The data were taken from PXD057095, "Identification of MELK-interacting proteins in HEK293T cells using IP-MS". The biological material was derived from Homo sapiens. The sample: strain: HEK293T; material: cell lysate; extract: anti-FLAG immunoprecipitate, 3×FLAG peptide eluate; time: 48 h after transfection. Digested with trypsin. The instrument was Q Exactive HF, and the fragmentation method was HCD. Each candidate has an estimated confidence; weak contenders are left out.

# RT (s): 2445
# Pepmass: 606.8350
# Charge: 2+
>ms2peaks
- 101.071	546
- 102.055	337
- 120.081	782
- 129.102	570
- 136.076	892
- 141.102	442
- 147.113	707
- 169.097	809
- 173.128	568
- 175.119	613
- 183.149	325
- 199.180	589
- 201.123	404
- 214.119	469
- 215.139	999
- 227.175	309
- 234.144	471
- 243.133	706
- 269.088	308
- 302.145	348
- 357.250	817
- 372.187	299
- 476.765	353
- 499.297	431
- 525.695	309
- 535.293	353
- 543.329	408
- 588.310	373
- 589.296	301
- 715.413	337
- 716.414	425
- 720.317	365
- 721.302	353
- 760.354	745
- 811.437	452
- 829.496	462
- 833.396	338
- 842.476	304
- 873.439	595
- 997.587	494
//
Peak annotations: 147.113 = y1, 357.250 = y3, 543.329 = y4, 842.476 = y7, 243.133 = b2, 129.102 = y1-18, 476.765 = y8-18^2, 215.139 = a2, 101.071 = immonium Q, 102.055 = immonium E
Best candidate: LEQAVEWPLK (almost certain)
PTMs: none
Formula: C57H89N13O16
Error: +0.3 ppm
Share of listed intensity explained: 29%
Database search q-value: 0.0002
From protein: ATPase family gene 2 protein homolog A (AFG2A, Q8NB90)
Residues whose order the peaks leave open: L1-E2, A4-E6, P8-L9